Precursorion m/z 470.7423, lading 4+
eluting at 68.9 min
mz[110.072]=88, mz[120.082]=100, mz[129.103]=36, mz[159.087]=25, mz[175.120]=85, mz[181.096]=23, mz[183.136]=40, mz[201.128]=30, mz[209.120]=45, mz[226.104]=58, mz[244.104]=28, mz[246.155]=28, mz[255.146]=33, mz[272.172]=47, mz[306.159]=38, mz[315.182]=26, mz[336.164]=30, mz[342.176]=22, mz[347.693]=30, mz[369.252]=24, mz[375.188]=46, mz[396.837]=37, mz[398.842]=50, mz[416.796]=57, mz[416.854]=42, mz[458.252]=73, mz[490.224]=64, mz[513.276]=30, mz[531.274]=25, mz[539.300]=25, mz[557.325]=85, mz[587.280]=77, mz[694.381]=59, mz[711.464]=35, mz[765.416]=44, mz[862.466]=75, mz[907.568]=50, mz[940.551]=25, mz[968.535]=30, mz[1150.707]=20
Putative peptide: ATVENFNELPAHVWPR
Certainty: high, 90%
Other contenders: none
Modified residues: none; Molecular formula: C86H126N24O24; Calculated monoisotopic mass: 1878.9377 Da; Error: +1.3 ppm; Explained intensity: 42%; Cleavages seen: 7 of 15; Source protein: Diaminopimelate decarboxylase (lysA, P09890); Protein positions: 2-17; Species: Corynebacterium glutamicum; Neutral mass: 1878.940 Da
Peak annotations: 175.120 = y(1) +R; 272.172 = y(2) +P; 458.252 = y(3) +W; 557.325 = y(4) +V; 694.381 = y(5) +H; 347.693 = y(5) 2+; 765.416 = y(6) +A; 862.466 = y(7) +P; 255.146 = y(2)-NH3; 306.159 = PAH internal; 110.072 = immonium H; 120.082 = immonium F

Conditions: The sample material stems from Corynebacterium glutamicum ATCC 13032. Conditions of this sample: strain: ATCC 13032; genotype: wild type; material: cells; medium: glucose minimal medium; time: late exponential phase; treatment: regular iron; dose: 36 µM iron. The digest was prepared with trypsin. Recorded on TripleTOF 6600.